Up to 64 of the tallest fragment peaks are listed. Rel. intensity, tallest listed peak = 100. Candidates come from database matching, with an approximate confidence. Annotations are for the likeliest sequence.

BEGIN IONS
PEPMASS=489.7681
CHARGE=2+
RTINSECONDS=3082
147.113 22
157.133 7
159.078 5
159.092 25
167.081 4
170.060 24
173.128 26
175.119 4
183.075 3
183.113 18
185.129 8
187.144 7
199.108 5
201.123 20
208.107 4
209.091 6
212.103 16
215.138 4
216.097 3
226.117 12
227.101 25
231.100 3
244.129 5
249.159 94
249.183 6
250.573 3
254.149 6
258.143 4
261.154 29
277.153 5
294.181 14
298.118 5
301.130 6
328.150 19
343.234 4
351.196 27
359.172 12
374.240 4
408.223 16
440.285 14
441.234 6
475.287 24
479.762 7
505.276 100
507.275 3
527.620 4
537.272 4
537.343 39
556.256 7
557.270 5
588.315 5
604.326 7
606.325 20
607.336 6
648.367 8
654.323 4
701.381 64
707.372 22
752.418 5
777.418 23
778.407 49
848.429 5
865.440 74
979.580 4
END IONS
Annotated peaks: y1 +K = 147.11, y2 +F = 294.18, y3 +N = 408.22, y4 +P = 505.28, y5 +T = 606.33, y6 +T = 707.37, y7 +A = 778.41, y8 +S = 865.44, b2 +IS = 201.12, y2-NH3 = 277.15, y5-H2O = 588.32, b2-H2O = 183.11, b3-H2O = 254.15, a2 = 173.13, internal-PNF = 359.17
Peptide call: ISATTPNFK
Chance of being right: 0.99
PTMs: none | Elemental formula: C44H71N11O14 | Theoretical neutral mass: 977.5182 Da | Explained intensity: 40% | Bond coverage: 8 of 8 | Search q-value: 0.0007 | Measured neutral mass: 977.522 Da | Order not fixed by the main ion series: none

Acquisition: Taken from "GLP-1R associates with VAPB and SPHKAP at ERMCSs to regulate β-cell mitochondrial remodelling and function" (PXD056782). In terms of species, the sample is from Rattus norvegicus. The sample: material: beta cell line (insulinoma cells); extract: anti-FLAG co-immunoprecipitate, on-bead tryptic digest. Peptides were produced with trypsin as the protease. Acquired on Q Exactive with HCD.